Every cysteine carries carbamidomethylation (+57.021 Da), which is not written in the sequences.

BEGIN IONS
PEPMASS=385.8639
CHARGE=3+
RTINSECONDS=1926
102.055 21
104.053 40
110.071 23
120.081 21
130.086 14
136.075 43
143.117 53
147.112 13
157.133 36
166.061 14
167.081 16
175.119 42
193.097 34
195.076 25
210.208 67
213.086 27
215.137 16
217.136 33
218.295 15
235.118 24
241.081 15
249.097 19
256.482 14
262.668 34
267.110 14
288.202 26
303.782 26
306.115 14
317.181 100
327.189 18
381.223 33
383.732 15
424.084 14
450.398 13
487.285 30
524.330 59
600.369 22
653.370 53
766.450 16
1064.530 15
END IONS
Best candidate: EEMIEHVLR
Chance of being right: 99%
Next best: n/a
Calculated monoisotopic mass: 1154.5754 Da; Bonds covered: 5 of 8; Protein: Uncharacterized protein LOC116300680 isoform X1 (LOC116300680, A0A6P8IFD1); Observed mass: 1154.570 Da; Specificity: one end was not made by the enzyme
Interpreted peaks:
524.330,y(4)
653.370,y(5)
175.119,y(1)
104.053,imm(M)
262.668,y(4)++
288.202,y(2)
110.071,imm(H)
102.055,a(1)
327.189,y(5)++
766.450,y(6)
241.081,b(2)-H2O
383.732,y(6)++

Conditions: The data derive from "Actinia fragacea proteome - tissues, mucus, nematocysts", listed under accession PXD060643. Origin (species): Actinia fragacea. Proteins were subjected to digestion with trypsin. MS/MS on Q Exactive HF, fragmentation by HCD.